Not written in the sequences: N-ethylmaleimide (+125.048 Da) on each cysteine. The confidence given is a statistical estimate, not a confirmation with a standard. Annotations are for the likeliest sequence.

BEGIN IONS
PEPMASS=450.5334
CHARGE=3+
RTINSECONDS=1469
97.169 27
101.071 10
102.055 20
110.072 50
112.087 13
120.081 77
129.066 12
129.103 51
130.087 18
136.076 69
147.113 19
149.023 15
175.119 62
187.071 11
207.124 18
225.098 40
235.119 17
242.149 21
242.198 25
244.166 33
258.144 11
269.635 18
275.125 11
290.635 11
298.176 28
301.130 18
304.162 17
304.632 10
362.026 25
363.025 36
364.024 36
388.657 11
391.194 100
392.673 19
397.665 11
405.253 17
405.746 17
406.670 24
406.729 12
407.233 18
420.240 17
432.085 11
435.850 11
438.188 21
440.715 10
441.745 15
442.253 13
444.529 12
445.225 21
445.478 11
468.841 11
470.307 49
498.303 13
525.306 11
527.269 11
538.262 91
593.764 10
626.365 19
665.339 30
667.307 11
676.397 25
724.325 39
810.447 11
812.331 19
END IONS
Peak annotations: 175.119 y1 +R | 304.162 y2 +E | 391.194 y3 +S | 538.262 y4 +F | 269.635 y4^2 | 667.307 y5 +E | 724.325 y6 +G | 593.764 y10^2 | 301.130 b2 +YH | 438.188 b3 +H | 812.331 b7 | 406.670 b7^2 | 304.632 b5-18^2 | 397.665 b7-18^2 | 444.529 precursor-18^3 | 187.071 internal GE | 225.098 internal HS | 275.125 internal HH | 102.055 immonium E | 110.072 immonium H | 112.087 immonium R-17 | 120.081 immonium F | 136.076 immonium Y
Top hit: YHHSTGEFSER
Confidence: confident
Molecular formula: C58H80N18O20 | Calculated monoisotopic mass: 1348.5796 Da | Precursor error: -0.9 ppm | Bonds covered: 9 of 10 | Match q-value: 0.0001 | Measured neutral mass: 1348.578 Da | Order not shown by the fragments: S4-T5

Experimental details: This one is from Drosophila melanogaster. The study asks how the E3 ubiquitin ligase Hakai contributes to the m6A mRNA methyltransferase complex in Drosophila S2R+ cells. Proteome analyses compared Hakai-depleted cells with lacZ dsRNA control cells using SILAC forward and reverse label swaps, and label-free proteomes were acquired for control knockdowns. Recorded for this sample: strain: S2R+; material: cells; genotype: control knockdown (lacZ dsRNA). The peptides come from proteins digested with trypsin. Peptides were fragmented with HCD and the spectra were recorded on Q Exactive Plus.